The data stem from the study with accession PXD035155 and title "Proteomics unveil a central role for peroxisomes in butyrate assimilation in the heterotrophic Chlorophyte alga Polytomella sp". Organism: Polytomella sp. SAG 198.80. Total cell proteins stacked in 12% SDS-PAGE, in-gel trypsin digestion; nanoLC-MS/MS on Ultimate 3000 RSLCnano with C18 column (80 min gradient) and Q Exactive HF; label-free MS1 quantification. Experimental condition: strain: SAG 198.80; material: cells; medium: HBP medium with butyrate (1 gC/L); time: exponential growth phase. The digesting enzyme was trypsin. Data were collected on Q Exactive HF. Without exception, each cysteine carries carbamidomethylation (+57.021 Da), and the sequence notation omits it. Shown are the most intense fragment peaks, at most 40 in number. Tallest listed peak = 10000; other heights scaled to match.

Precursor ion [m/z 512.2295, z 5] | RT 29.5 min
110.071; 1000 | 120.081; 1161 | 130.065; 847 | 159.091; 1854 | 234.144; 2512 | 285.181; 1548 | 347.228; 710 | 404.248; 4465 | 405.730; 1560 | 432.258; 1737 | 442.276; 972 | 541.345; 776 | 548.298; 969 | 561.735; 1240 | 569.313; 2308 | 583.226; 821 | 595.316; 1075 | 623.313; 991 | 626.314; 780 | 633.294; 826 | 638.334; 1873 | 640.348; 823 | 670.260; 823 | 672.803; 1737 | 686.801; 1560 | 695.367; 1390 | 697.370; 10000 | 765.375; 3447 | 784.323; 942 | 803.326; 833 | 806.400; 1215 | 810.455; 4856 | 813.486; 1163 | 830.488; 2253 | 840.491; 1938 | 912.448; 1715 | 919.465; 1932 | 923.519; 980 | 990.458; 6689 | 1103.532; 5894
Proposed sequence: VTHN[Deamidated]GLCHSDLHM[Oxidation]AFDDWGISK (0.70) or VTHN[Deamidated]GLCHSDLHMAFDDW[Oxidation]GISK (0.10)
Neutral mass: 2556.111 Da
What each peak is (top candidate): Imm-H 110.07 | Imm-F 120.08 | Imm-W 159.09 | y2 234.14 | y3 347.23 | y4 404.25 | b10(2+) 561.74 | a6 595.32 | b6 623.31 | b12(2+) 686.80